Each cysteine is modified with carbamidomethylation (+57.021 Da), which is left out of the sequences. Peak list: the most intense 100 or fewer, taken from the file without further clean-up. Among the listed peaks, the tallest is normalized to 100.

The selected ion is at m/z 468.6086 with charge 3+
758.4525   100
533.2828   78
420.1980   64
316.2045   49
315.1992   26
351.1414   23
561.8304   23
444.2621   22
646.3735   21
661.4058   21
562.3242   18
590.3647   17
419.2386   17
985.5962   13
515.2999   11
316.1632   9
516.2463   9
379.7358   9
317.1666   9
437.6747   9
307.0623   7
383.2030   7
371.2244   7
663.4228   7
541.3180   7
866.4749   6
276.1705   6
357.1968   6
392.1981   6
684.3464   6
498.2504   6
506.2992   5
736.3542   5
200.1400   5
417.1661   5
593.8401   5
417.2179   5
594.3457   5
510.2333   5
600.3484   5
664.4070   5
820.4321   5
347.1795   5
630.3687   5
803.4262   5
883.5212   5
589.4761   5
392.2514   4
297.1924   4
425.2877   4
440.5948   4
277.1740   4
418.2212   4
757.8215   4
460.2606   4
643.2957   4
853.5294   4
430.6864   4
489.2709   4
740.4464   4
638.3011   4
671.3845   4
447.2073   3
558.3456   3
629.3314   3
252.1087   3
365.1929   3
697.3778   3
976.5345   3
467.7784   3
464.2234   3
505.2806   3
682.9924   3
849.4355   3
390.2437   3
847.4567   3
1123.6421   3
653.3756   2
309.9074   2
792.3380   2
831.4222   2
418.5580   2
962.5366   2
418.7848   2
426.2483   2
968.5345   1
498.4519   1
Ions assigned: 315.1992 = y3 | 590.3647 = y5 | 661.4058 = y6 | 758.4525 = y7 | 379.7358 = y7^2+ | 985.5962 = y9 | 561.8304 = y10^2+ | 419.2386 = b4 | 533.2828 = b5 | 646.3735 = b6 | 593.8401 = b11^2+ | 200.1400 = y2-18 | 297.1924 = y3-18 | 425.2877 = y4-18 | 371.2244 = y7-17^2+ | 516.2463 = b5-17 | 629.3314 = b6-17 | 252.1087 = int HN | 276.1705 = int FK | 316.1632 = int PAF | 365.1929 = int HNI | 420.1980 = int PAHN | 444.2621 = int PAFK | 594.3457 = b11^2+ M+1
Suggested sequence: IPAHNIPAFKPAK
Confidence: firm
Competing matches: n/a
Chemical formula: C67H106N18O15; Monoisotopic mass: 1402.8085 Da; Backbone bonds with an ion: 8 of 12; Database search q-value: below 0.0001; Protein: DNA-binding protein HU-beta (BKM63_08655, A0A1B2TXU4); Location: 71-83; Organism: Flavobacterium johnsoniae

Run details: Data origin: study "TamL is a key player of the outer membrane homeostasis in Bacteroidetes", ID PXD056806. The sample analysed here came from Flavobacterium johnsoniae. The sample: medium: CYE medium. Peptides were produced with trypsin as the protease. Source instrument: timsTOF Pro.